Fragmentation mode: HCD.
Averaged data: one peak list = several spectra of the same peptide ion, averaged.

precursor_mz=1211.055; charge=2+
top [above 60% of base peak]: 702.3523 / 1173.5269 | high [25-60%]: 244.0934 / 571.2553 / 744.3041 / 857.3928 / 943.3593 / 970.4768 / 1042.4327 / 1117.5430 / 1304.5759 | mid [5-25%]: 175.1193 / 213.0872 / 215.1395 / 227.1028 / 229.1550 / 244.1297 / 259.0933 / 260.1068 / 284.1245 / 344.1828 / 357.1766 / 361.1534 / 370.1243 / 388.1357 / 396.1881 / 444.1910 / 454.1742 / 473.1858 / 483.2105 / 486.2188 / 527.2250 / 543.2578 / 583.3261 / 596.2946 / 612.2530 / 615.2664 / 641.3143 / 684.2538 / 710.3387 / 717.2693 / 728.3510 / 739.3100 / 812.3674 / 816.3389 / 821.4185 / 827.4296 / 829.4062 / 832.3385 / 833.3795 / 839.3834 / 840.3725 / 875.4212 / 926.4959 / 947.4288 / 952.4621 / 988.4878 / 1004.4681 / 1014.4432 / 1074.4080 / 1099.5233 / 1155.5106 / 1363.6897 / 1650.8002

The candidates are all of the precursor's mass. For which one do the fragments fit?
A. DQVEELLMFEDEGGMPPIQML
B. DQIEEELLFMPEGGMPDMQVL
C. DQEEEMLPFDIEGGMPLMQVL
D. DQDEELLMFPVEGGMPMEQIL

B; DQIEEELLFMPEGGMPDMQVL. The counts of b and y ions that match are 3 for A, 13 for B, 1 for C and 1 for D.

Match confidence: 0.99
Identified fragments:
int(PD)	213.0872
int(PE)	227.1028
b2+	244.0934
int(EE)	259.0933
int(MQ)	260.1068
int(PEG)	284.1245
b3+	357.1766
int(EEE-H2O)	370.1243
int(EEE)	388.1357
b4+	486.2188
int(PDMQV)	571.2553
b5+	615.2664
y6+	702.3523
b6+	744.3041
a7+	829.4062
y7+	833.3795
b7-H2O+	839.3834
b7-NH3+	840.3725
b7+	857.3928
y9+	947.4288
b8-H2O+	952.4621
b8+	970.4768
b9-H2O+	1099.5233
b9+	1117.5430
y11-H2O+	1155.5106
y11+	1173.5269
y12+	1304.5759